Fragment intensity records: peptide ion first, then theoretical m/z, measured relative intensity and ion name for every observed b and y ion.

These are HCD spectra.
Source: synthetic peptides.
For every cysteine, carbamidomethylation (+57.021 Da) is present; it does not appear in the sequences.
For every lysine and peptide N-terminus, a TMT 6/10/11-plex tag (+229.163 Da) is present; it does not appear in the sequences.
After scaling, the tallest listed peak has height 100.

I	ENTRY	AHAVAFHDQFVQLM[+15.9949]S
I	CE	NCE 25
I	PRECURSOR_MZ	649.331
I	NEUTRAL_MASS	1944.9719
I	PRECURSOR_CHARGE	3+
m/z (Th), I, ion
253.085, 40, y2
304.690, 1, b4 2+
366.169, 20, y3
482.272, 2, b7 2+
494.228, 5, y4
509.303, 1, b3
539.785, 4, b8 2+
593.296, 3, y5
603.815, 15, b9 2+
608.372, 2, b4
677.349, 39, b10 2+
679.409, 1, b5
726.883, 54, b11 2+
790.912, 100, b12 2+
826.477, 2, b6
847.454, 40, b13 2+
$$$$

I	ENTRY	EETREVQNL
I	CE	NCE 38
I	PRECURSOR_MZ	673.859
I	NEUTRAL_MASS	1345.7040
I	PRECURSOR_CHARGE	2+
m/z (Th), I, ion
246.145, 24, y2
359.213, 53, b1
373.206, 24, b4 2+
374.203, 8, y3
437.727, 47, b5 2+
473.272, 24, y4
487.261, 26, b6 2+
488.255, 61, b2
551.291, 82, b7 2+
589.303, 20, b3
608.312, 100, b8 2+
758.416, 8, y6
859.463, 51, y7
874.447, 8, b5
973.515, 11, b6
988.506, 35, y8
1101.574, 9, b7
1215.617, 5, b8
$$$$

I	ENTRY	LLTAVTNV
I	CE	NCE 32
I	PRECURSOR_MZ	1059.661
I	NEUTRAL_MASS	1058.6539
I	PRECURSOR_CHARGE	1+
m/z (Th), I, ion
232.129, 2, y2
333.177, 2, y3
343.254, 45, b1
456.338, 54, b2
557.386, 59, b3
628.423, 100, b4
717.414, 2, y7
727.492, 81, b5
828.539, 29, b6
942.582, 15, b7
$$$$

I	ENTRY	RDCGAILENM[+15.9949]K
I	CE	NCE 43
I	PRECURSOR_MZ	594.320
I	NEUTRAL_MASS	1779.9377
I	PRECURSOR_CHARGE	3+
m/z (Th), I, ion
193.639, 6, b1 2+
251.153, 21, b2 2+
319.181, 2, y3 2+
331.168, 6, b3 2+
359.679, 29, b4 2+
376.276, 60, y1
386.271, 11, b1
395.197, 100, b5 2+
451.739, 76, b6 2+
501.298, 10, b2
508.281, 31, b7 2+
523.311, 6, y2
572.803, 29, b8 2+
629.824, 12, b9 2+
637.354, 6, y3
661.329, 2, b3
718.350, 12, b4
766.397, 4, y4
789.388, 45, b5
879.481, 1, y5
902.472, 24, b6
1015.556, 5, b7
1144.598, 4, b8
1258.641, 2, b9
$$$$

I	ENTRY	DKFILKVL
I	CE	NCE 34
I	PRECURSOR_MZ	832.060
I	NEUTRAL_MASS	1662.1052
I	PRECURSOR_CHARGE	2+
m/z (Th), I, ion
231.170, 11, y2
345.197, 55, b1
481.807, 6, b4 2+
538.349, 6, b5 2+
588.428, 22, y3
659.965, 83, y7 2+
701.512, 15, y4
702.455, 17, b2
716.978, 100, b6 2+
766.513, 52, b7 2+
849.523, 30, b3
961.665, 10, y6
962.608, 27, b4
1075.692, 27, b5
1318.923, 6, y7
$$$$

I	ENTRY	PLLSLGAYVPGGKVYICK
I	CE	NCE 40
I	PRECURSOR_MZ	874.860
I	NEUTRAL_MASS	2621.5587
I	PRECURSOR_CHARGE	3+
m/z (Th), I, ion
327.223, 4, b1
376.276, 100, y1
440.307, 81, b2
536.306, 45, y2
553.391, 68, b3
640.423, 73, b4
649.390, 28, y3
663.404, 9, y7 2+
691.915, 6, y8 2+
740.442, 92, y9 2+
753.507, 21, b5
789.976, 11, y10 2+
810.529, 63, b6
812.454, 41, y4
856.529, 21, b13 2+
881.566, 90, b7
906.063, 8, b14 2+
911.522, 22, y5
935.537, 7, y13 2+
987.595, 9, b15 2+
1044.629, 65, b8
1143.698, 35, b9
1382.823, 8, y8
1479.876, 60, y9
1578.944, 5, y10
$$$$

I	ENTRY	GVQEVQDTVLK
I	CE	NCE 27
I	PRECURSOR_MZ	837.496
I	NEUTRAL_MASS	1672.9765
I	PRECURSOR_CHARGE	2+
m/z (Th), I, ion
287.192, 14, b1
376.276, 81, y1
386.260, 46, b2
489.360, 56, y2
514.319, 27, b3
588.428, 15, y3
643.361, 47, b4
689.476, 100, y4
742.430, 45, b5
804.503, 27, y5
870.488, 23, b6
932.561, 32, y6
985.515, 77, b7
1031.630, 23, y7
1086.563, 9, b8
1160.672, 12, y8
1185.631, 19, b9
1288.731, 13, y9
1298.715, 19, b10
$$$$

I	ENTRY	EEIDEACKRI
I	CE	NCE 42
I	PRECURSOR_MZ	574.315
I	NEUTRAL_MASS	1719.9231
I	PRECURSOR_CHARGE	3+
m/z (Th), I, ion
132.102, 3, y1
288.203, 7, y2
323.234, 4, y3 2+
359.213, 34, b1
403.249, 3, y4 2+
438.768, 37, y5 2+
488.255, 74, b2
503.289, 75, y6 2+
560.803, 13, y7 2+
601.339, 26, b3
617.345, 9, y8 2+
681.866, 12, y9 2+
716.366, 100, b4
717.371, 43, b8 2+
845.409, 27, b5
876.529, 3, y5
916.446, 8, b6
1005.571, 2, y6
1120.598, 5, y7
1233.682, 2, y8
1362.725, 1, y9
$$$$

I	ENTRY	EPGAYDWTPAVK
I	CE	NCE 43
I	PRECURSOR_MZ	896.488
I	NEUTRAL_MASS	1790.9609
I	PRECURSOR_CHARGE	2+
m/z (Th), I, ion
359.213, 100, b1
376.276, 60, y1
456.266, 7, b2
475.344, 26, y2
513.287, 13, b3
546.381, 9, y3
584.324, 16, b4
643.434, 84, y4
744.482, 13, y5
747.387, 4, b5
862.414, 43, b6
930.561, 7, y6
1045.588, 2, y7
1048.494, 6, b7
1149.541, 3, b8
1433.763, 2, y11
$$$$

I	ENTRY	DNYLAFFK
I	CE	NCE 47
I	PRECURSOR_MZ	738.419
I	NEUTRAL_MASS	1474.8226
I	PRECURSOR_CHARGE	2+
m/z (Th), I, ion
345.197, 94, b1
376.276, 52, y1
459.240, 100, b2
523.344, 29, y2
622.303, 78, b3
670.413, 17, y3
735.387, 45, b4
741.450, 14, y4
806.425, 28, b5
854.534, 4, y5
953.493, 4, b6
$$$$

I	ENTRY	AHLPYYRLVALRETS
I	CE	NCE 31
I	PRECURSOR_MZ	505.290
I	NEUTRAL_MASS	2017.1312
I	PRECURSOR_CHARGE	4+
m/z (Th), I, ion
219.637, 19, b2 2+
276.179, 7, b3 2+
301.207, 10, b1
438.266, 96, b2
489.937, 47, y12 3+
522.812, 1, y9 2+
527.631, 2, y13 3+
551.350, 16, b3
604.343, 12, y10 2+
676.362, 4, y6
685.875, 21, y11 2+
734.401, 100, y12 2+
790.943, 2, y13 2+
$$$$

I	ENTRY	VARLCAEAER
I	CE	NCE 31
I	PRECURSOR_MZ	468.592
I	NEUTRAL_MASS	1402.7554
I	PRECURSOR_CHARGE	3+
m/z (Th), I, ion
175.119, 53, y1
278.692, 10, b3 2+
304.162, 3, y2
329.239, 8, b1
335.234, 2, b4 2+
368.158, 3, y6 2+
375.199, 24, y3
400.276, 7, b2
415.249, 5, b5 2+
424.700, 1, y7 2+
450.768, 7, b6 2+
502.751, 2, y8 2+
504.241, 23, y4
515.289, 54, b7 2+
538.269, 11, y9 2+
550.808, 44, b8 2+
575.278, 37, y5
615.329, 100, b9 2+
735.309, 26, y6
848.393, 13, y7
1029.571, 1, b7
1075.531, 2, y9
1100.608, 1, b8
$$$$

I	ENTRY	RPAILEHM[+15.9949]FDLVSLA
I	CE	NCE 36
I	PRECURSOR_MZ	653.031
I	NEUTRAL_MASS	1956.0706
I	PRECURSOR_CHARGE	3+
m/z (Th), I, ion
203.139, 17, y2
290.171, 2, y3
386.271, 7, b1
455.290, 17, b6 2+
523.819, 44, b7 2+
597.337, 20, b8 2+
670.871, 7, b9 2+
728.384, 100, b10 2+
780.529, 2, b5
784.926, 24, b11 2+
834.461, 5, b12 2+
877.977, 2, b13 2+
909.572, 10, b6
1046.631, 2, b7
$$$$